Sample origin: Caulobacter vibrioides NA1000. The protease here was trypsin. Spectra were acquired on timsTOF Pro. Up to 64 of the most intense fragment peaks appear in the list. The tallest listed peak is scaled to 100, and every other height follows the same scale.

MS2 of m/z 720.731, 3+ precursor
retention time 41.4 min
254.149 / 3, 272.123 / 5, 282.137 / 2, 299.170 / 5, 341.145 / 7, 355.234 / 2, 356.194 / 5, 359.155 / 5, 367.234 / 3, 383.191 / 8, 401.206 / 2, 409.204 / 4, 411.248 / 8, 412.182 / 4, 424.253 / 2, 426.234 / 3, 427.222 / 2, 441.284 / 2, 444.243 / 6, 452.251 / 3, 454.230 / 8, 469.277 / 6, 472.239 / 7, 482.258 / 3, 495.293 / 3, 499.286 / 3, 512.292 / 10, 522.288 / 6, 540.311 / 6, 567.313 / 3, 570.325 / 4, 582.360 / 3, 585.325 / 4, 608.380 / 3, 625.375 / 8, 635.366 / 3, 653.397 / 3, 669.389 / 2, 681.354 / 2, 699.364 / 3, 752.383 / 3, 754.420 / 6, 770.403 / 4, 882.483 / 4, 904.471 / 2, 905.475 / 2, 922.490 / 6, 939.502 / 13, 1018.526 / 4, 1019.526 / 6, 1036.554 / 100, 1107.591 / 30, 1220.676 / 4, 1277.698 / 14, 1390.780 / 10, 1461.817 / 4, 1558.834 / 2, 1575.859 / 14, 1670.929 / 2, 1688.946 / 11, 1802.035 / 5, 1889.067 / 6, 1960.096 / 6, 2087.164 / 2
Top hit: AEASLINALGLAPGQEITHVR (confidence 0.99)
Elemental formula: C94H158N28O30 | Calculated mass: 2159.1699 Da | Share of listed intensity explained: 78% | Cleavages seen: 17 of 20 | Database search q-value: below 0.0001
Peak labels:
  272.123 b3+
  299.170 int. INA
  341.145 b4-H2O+
  355.234 int. ALGL
  356.194 int. NALG
  359.155 b4+
  401.206 int. EASL
  411.248 y3+
  412.182 int. PGQE
  444.243 a5+
  454.230 b5-H2O+
  472.239 b5+
  512.292 y4+
  567.313 b6-H2O+
  585.325 b6+
  625.375 y5+
  681.354 b7-H2O+
  699.364 b7+
  754.420 y6+
  770.403 b8+
  882.483 y7+
  922.490 b10-H2O+
  939.502 y8+
  1019.526 y9-NH3+
  1036.554 y9+
  1107.591 y10+
  1220.676 y11+
  1277.698 y12+
  1390.780 y13+
  1461.817 y14+
  1558.834 y15-NH3+
  1575.859 y15+
  1670.929 y16-H2O+
  1688.946 y16+
  1802.035 y17+
  1889.067 y18+
  1960.096 y19+